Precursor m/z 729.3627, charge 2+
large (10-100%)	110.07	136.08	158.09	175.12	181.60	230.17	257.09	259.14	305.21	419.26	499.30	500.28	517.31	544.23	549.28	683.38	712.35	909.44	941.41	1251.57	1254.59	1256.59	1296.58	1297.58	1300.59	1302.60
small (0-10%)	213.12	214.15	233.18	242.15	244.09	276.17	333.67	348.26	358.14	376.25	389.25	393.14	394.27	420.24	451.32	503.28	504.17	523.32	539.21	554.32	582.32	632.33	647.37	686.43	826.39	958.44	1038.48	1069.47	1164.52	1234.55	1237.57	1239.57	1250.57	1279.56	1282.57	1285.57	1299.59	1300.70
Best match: [+304.2071]-S[+27.9949]EYNDQLTR
Estimated confidence: strong
PTMs: a TMTpro tag on the N-terminus and formylation on S1 | Formula: C55[13C]7H97N15[15N]2O23 | Theoretical neutral mass: 1456.7119 Da | Cleavages seen: 8 of 8 | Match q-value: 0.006 | From protein: Carnitine O-palmitoyltransferase 2, mitochondrial (Cpt2, P52825)
Marked peaks: 136.08 (Y immonium), 158.09 (y1-NH3), 175.12 (y1), 214.15 (internal QL-CO), 242.15 (internal QL), 244.09 (internal DQ), 259.14 (y2-NH3), 276.17 (y2), 305.21 (cleaved tag), 358.14 (internal NDQ), 389.25 (y3), 393.14 (internal YND), 420.24 (b1), 499.30 (y4-H2O), 500.28 (y4-NH3), 517.31 (y4), 549.28 (b2), 632.33 (y5), 712.35 (b3), 826.39 (b4), 909.44 (y7), 941.41 (b5), 1038.48 (y8), 1069.47 (b6)

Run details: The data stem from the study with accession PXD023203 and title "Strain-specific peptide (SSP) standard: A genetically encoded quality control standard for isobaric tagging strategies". Species sampled: Mus musculus. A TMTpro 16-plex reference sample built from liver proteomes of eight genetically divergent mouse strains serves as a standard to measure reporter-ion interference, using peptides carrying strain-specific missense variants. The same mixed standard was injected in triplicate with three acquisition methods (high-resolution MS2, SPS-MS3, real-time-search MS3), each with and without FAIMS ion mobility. Sample details: material: liver; mixed channels: liver from 8 mouse strains (129S1/SvImJ, A/J, C57BL/6J, CAST/EiJ, NOD/ShiLtJ, NZO/HlLtJ, PWK/PhJ, WSB/EiJ). Proteins were cut into peptides with trypsin. The measurements used Orbitrap Eclipse as the mass spectrometer and HCD for fragmentation.